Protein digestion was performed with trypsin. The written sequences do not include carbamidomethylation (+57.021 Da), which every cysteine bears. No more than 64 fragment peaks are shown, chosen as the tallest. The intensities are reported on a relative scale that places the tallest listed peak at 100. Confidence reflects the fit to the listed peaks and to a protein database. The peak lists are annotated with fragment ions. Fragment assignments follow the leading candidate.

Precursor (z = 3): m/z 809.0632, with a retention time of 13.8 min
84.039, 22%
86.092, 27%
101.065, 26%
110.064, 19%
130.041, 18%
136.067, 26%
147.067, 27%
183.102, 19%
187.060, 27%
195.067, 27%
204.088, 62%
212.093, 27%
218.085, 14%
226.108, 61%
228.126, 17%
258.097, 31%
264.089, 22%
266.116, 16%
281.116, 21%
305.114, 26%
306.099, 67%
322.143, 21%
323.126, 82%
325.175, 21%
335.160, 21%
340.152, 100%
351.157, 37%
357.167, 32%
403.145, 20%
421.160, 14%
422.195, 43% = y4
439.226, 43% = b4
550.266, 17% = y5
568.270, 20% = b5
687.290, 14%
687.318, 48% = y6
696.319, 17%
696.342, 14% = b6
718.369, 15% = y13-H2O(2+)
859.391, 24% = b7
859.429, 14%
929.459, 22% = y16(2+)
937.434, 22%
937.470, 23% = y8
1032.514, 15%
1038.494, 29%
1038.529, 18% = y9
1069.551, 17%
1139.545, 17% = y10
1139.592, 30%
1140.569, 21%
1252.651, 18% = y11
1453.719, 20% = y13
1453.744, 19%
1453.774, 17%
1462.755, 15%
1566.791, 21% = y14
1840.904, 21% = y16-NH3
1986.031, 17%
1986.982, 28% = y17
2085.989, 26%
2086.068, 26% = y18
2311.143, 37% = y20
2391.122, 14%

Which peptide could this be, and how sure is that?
{"NPQVEQYLNSLTTHLHQAFGQ": 0.99}